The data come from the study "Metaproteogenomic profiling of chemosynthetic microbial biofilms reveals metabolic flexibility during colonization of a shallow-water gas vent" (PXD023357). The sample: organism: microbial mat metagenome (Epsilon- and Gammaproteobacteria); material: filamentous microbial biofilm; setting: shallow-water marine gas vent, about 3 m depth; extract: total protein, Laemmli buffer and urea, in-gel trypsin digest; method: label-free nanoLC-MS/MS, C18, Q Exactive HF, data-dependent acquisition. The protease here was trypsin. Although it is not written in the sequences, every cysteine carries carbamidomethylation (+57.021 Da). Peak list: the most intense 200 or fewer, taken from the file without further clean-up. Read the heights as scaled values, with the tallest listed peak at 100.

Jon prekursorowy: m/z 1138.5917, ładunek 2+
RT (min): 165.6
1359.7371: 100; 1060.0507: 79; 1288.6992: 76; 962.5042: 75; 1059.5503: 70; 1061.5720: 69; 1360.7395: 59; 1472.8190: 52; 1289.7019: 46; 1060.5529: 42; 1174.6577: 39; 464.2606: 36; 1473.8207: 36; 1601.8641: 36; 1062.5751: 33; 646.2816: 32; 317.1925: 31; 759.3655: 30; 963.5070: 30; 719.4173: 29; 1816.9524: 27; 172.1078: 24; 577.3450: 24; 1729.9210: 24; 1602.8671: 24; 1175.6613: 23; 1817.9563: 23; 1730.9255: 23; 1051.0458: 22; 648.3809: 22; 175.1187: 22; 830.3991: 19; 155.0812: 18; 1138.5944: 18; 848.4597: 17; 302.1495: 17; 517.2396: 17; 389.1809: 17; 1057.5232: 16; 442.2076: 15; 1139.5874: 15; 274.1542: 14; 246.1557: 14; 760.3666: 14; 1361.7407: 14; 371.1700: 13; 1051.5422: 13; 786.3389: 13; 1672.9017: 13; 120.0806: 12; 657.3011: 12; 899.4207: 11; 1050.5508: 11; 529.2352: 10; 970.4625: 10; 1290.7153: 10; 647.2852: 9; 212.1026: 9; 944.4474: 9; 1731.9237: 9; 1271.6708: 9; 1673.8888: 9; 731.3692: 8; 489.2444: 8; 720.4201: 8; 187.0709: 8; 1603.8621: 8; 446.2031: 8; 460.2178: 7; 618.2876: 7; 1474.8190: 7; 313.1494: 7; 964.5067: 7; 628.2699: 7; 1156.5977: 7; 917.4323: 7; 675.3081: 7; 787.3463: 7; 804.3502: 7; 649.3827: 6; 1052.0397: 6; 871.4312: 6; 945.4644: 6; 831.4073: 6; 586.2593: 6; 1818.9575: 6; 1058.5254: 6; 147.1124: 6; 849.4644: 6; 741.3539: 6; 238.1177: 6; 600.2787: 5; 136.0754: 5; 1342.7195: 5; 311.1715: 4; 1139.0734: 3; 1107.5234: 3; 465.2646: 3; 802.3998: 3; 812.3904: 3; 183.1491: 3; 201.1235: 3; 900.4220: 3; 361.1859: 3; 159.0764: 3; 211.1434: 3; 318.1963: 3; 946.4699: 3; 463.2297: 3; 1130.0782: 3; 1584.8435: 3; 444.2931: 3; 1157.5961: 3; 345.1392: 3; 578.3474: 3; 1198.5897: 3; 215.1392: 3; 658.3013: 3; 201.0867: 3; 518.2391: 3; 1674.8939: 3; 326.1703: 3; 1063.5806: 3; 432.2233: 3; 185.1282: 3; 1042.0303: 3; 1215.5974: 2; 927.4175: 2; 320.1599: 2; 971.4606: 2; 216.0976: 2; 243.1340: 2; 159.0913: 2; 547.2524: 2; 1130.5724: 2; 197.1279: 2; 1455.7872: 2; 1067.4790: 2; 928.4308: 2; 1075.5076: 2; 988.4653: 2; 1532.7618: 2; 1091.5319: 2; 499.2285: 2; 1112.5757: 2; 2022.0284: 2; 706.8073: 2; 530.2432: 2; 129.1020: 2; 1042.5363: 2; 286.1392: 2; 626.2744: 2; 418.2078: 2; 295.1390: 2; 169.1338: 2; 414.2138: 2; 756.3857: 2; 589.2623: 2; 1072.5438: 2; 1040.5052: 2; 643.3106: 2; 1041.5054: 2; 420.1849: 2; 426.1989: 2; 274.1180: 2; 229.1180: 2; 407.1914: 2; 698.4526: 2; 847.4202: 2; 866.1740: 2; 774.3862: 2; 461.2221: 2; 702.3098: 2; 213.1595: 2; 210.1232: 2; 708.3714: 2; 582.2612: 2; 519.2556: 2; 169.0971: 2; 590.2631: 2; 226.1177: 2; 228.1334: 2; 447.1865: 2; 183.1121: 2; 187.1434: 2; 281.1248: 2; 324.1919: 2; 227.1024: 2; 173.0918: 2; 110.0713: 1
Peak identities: no ion series assigned
Interpretation: not identified